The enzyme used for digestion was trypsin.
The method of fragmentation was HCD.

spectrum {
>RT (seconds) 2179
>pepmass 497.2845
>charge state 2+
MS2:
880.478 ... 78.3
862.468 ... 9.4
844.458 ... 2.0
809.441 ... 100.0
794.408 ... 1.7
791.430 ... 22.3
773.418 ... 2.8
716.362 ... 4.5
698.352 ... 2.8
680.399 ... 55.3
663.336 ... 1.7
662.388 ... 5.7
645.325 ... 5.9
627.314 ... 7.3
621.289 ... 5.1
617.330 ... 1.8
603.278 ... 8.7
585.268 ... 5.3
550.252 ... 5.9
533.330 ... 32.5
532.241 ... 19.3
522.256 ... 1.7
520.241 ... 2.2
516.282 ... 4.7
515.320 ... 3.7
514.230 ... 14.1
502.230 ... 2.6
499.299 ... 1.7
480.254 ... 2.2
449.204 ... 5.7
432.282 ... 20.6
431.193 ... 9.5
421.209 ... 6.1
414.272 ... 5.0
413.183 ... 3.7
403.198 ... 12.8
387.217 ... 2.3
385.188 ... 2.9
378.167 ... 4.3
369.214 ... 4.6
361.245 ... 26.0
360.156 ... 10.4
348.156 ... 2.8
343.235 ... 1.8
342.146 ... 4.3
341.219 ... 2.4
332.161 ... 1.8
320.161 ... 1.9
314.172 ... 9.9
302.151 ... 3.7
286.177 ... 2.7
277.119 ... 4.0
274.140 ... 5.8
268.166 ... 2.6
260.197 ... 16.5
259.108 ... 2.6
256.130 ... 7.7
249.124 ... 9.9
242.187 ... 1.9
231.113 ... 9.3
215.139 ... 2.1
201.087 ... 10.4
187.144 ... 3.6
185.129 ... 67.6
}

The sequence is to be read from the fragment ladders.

The precursor appears at m/z 497.2845 with charge 2+; its neutral mass is 992.554 Da.

y ladder (C-terminus first), start = water + proton (19.018):
y2 260.197: +241.179 = a gap (could be K + L/I, in either order)
y3 361.245: +101.048 = T
y4 432.282: +71.037 = A
y5 533.330: +101.048 = T
y6 680.399: +147.069 = F
y7 809.441: +129.042 = E
y8 880.478: +71.037 = A
The last y ion falls 113.08 short of MH+, which corresponds to L/I

The b series goes from the N-terminus, and its starting value is a proton (1.007):
b2 185.129: +184.122 = a gap (could be A + L/I, in either order)
b3 314.172: +129.043 = E

That gives LAEFTAT(241.179 Da); these steps do not settle the rest. L stands for leucine or isoleucine, which have the same mass.

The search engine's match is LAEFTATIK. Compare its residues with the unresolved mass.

IK weighs 241.179, for the gap of 241.179.
The peptide's calculated mass is 992.554 Da.

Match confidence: confident
Ions assigned: y(7) 809.441; y(8) 880.478; b(2) 185.129; y(6) 680.399; y(5) 533.330; y(3) 361.245; y(7)-H2O 791.430; y(4) 432.282; y(2) 260.197; int(AE) 201.087; int(EFT-H2O) 360.156; b(3) 314.172; int(FT) 249.124; y(8)-H2O 862.468; int(FT-H2O) 231.113; int(TAT-H2O) 256.130; int(FTAT) 421.209; int(TAT) 274.140; y(6)-H2O 662.388; int(AEFT) 449.204; y(4)-H2O 414.272; b(7)-H2O 716.362; int(EFT) 378.167; int(EF) 277.119; int(FTA-H2O) 302.151; y(5)-H2O 515.320; int(TI-CO) 187.144; int(AEF) 348.156; a(3) 286.177; int(EF-H2O) 259.108; int(TI) 215.139; int(FTA) 320.161; y(2)-H2O 242.187; y(3)-H2O 343.235